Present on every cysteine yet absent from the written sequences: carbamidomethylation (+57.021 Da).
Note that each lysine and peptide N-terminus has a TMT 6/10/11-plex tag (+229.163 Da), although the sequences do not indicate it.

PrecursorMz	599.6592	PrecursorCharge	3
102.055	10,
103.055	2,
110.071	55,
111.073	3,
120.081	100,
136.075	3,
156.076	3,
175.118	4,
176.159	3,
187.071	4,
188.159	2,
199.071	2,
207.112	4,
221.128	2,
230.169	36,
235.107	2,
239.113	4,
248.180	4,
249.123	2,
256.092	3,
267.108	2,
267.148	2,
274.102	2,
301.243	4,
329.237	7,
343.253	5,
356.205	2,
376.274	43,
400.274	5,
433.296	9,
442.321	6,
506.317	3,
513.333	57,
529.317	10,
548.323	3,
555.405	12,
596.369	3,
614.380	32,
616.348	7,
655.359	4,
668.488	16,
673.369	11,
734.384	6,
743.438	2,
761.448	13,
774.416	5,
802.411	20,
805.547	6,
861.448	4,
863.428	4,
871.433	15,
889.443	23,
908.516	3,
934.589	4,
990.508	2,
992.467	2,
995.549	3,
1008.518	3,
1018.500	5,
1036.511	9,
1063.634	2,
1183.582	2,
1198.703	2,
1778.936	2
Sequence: VAESGESFFTHK
How sure: 0.99
Chemical formula: C76[13C]8H127N17[15N]2O24; Intensity explained: 82%; Cleavages seen: 11 of 11; Measured neutral mass: 1795.956 Da; Stretches of unproven order: none
Peak assignments:
102.055	10 <E immonium>,
103.055	2 <unknown>,
110.071	55 <H immonium>,
111.073	3 <H immonium iso1>,
120.081	100 <F immonium>,
136.075	3 <unknown>,
156.076	3 <unknown>,
175.118	4 <unknown>,
176.159	3 <unknown>,
187.071	4 <internal GE>,
188.159	2 <unknown>,
199.071	2 <unknown>,
207.112	4 <internal SF-CO>,
221.128	2 <internal FT-CO>,
230.169	36 <whole tag>,
235.107	2 <internal SF>,
239.113	4 <internal TH>,
248.180	4 <unknown>,
249.123	2 <internal FT>,
256.092	3 <internal ESG-H2O>,
267.108	2 <unknown>,
267.148	2 <unknown>,
274.102	2 <internal ESG>,
301.243	4 <a1>,
329.237	7 <b1>,
343.253	5 <unknown>,
356.205	2 <unknown>,
376.274	43 <y1>,
400.274	5 <b2>,
433.296	9 <unknown>,
442.321	6 <unknown>,
506.317	3 <unknown>,
513.333	57 <y2>,
529.317	10 <b3>,
548.323	3 <unknown>,
555.405	12 <unknown>,
596.369	3 <y3-H2O>,
614.380	32 <y3>,
616.348	7 <b4>,
655.359	4 <b5-H2O>,
668.488	16 <unknown>,
673.369	11 <b5>,
734.384	6 <unknown>,
743.438	2 <y4-H2O>,
761.448	13 <y4>,
774.416	5 <a6>,
802.411	20 <b6>,
805.547	6 <unknown>,
861.448	4 <a7>,
863.428	4 <unknown>,
871.433	15 <b7-H2O>,
889.443	23 <b7>,
908.516	3 <y5>,
934.589	4 <unknown>,
990.508	2 <unknown>,
992.467	2 <unknown>,
995.549	3 <y6>,
1008.518	3 <a8>,
1018.500	5 <b8-H2O>,
1036.511	9 <b8>,
1063.634	2 <unknown>,
1183.582	2 <b9>,
1198.703	2 <unknown>,
1778.936	2 <unknown>

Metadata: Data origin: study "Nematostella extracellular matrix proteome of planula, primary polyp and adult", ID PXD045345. The origin of the sample is Nematostella vectensis. Experimental condition: material: decellularized mesoglea (extracellular matrix). The enzyme used for digestion was trypsin. Spectrometer: Q Exactive.